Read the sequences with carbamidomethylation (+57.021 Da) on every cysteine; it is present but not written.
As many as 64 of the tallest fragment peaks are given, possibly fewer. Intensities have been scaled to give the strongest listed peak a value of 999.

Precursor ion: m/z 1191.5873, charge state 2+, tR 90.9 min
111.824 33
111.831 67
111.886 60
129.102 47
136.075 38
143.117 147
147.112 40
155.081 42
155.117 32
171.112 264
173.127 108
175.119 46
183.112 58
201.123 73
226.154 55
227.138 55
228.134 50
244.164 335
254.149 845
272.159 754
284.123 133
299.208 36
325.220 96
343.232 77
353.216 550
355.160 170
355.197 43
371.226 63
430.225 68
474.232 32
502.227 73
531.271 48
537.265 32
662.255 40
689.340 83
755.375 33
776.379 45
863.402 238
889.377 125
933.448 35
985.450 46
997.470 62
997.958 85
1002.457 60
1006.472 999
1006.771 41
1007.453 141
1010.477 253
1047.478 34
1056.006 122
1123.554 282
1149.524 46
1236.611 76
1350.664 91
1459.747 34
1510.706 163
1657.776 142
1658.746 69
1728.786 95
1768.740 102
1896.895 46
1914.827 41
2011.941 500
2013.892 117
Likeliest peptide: AVTVPGEAFCNILFSSGTTGEPK, 99%
Modified residues: only the fixed ones | Molecular formula: C105H164N26O35S | Matched intensity: 84% | Backbone bonds with an ion: 16 of 22 | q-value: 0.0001 | Measured neutral mass: 2381.160 Da | Residues the ladder does not order: A1-V2, P5-E7, N11-I12, G17-T18, G20-E21
Fragment annotation: 129.102 (y1-H2O), 143.117 (a2), 147.112 (y1), 155.081 (int PG), 171.112 (b2), 173.127 (int VT-CO), 183.112 (int VT-H2O), 201.123 (int VT), 226.154 (y2-H2O), 227.138 (y2-NH3), 228.134 (int NI), 244.164 (y2), 254.149 (b3-H2O), 272.159 (b3), 284.123 (int PGE), 343.232 (a4), 353.216 (b4-H2O), 355.160 (int PGEA), 355.197 (y3-H2O), 371.226 (b4), 430.225 (y4), 502.227 (int PGEAF), 531.271 (y5), 662.255 (int PGEAFC), 689.340 (y7), 776.379 (y8), 863.402 (y9), 997.470 (y19-H2O^2), 997.958 (y19-NH3^2), 1006.472 (y19^2), 1010.477 (y10), 1047.478 (y20-NH3^2), 1056.006 (y20^2), 1123.554 (y11), 1350.664 (y13), 1510.706 (y14), 1657.776 (y15), 1728.786 (y16), 1896.895 (y18-H2O), 2011.941 (y19)

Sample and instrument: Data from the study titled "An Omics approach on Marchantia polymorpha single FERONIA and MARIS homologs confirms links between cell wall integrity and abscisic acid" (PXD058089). The sample comes from Marchantia polymorpha. Protein cleavage by trypsin. Spectra from Q Exactive Plus, fragmentation method HCD.